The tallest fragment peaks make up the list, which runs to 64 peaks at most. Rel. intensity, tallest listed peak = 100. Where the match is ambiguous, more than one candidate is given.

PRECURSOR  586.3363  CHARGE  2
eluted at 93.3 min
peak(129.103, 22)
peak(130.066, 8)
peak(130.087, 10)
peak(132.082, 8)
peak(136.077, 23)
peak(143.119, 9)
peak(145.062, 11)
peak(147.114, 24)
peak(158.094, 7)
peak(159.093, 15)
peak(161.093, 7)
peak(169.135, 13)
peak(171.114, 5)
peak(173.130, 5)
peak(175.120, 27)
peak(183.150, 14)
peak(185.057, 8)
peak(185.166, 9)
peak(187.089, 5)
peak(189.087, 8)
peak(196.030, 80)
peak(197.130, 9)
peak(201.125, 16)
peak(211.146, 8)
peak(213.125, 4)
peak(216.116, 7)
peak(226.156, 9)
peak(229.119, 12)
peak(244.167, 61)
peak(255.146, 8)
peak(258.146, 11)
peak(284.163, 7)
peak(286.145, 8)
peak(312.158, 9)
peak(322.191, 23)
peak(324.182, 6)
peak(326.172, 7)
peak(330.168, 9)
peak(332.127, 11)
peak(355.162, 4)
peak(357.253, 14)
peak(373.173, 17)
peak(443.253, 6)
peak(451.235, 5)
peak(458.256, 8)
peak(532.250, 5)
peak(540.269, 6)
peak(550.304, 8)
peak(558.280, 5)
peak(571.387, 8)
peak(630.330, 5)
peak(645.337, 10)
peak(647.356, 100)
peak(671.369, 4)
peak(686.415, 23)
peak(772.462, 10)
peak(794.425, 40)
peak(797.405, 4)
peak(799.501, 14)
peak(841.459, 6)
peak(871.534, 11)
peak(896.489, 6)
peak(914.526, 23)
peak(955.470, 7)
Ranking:
#1 SGLDLN(+0.98)TILPK, 99%
Molecular formula: C52H90N12O18; Precursor error: +7.2 ppm; Explained intensity: 31%; Bonds covered: 8 of 10; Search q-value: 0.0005; Source protein: Antichymotrypsin-1 (Q03383); Residues: 298-308; Organism: Bombyx mori; Measured neutral mass: 1170.658 Da
Fragment assignments: y1+ +K at 147.11, y2+ +P at 244.17, y3+ +L at 357.25, y5+ +TI at 571.39, y6+ +N(+0.98) at 686.42, y7+ +L at 799.50, y8+ +D at 914.53, b2+ +SG at 145.06, b3+ +L at 258.15, b4+ +D at 373.17, y1-H2O+ at 129.10, y1-NH3+ at 130.09, y2-H2O+ at 226.16, b4-H2O+ at 355.16, b8-H2O+ at 797.41, internal-LN(+0.98)T-H2O at 312.16, internal-LN(+0.98)T at 330.17, internal-LN(+0.98)TI at 443.25

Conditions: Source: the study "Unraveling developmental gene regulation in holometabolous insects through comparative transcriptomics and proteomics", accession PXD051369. The sample comes from Bombyx mori. Sample details: material: whole animal; time: egg, freshly laid (white); stage: egg. Proteins were subjected to digestion with trypsin. Acquired on Orbitrap Exploris 480 with HCD.